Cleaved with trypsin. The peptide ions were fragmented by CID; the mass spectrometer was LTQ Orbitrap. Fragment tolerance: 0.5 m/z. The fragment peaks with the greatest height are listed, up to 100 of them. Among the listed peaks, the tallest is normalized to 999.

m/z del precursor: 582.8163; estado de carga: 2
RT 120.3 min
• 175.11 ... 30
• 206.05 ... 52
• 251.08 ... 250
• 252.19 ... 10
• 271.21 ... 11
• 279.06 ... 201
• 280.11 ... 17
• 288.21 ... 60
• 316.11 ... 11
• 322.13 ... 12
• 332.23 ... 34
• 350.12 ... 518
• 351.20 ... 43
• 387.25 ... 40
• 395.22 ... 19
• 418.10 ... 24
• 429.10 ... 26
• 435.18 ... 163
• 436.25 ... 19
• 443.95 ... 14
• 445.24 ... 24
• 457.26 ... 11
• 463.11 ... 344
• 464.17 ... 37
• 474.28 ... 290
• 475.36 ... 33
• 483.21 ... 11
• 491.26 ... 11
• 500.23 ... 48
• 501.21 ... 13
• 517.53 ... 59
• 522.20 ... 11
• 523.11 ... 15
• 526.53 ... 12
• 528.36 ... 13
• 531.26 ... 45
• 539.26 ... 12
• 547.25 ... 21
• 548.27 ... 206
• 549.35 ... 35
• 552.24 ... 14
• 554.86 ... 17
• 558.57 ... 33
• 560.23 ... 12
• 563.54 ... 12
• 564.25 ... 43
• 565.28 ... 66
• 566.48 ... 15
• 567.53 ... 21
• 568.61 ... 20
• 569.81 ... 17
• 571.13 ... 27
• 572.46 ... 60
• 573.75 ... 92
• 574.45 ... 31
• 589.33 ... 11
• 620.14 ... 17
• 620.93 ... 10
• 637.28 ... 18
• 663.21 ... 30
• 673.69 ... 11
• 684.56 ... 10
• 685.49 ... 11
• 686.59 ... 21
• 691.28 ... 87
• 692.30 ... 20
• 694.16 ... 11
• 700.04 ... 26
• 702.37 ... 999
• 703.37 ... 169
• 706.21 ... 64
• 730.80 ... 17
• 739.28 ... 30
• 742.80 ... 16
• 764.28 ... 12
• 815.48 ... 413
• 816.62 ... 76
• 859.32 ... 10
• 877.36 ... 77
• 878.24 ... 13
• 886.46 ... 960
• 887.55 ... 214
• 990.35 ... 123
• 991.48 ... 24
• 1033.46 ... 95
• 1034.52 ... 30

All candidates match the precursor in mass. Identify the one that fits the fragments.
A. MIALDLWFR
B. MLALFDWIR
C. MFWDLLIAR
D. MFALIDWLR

Pick D, MFALIDWLR.

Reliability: 99%
What each peak is:
- y1, 175.11
- y2, 288.21
- y3, 474.28
- y5, 702.37
- y6, 815.48
- y7, 886.46
- y8, 1033.46
- b2, 279.06
- b3, 350.12
- b4, 463.11
- b6, 691.28
- b7, 877.36
- b8, 990.35
- b3-H2O, 332.23
- b4-H2O, 445.24
- a2, 251.08
- a5, 548.27
- a4 or y7-H2O^2, 435.18
- precursor-H2O^2, 573.75
- b3+i, 351.20
- b4+i, 464.17
- y3+i, 475.36
- b6+i, 692.30
- y5+i, 703.37
- y6+i, 816.62
- b7+i, 878.24
- y7+i, 887.55
- b8+i, 991.48
- y8+i, 1034.52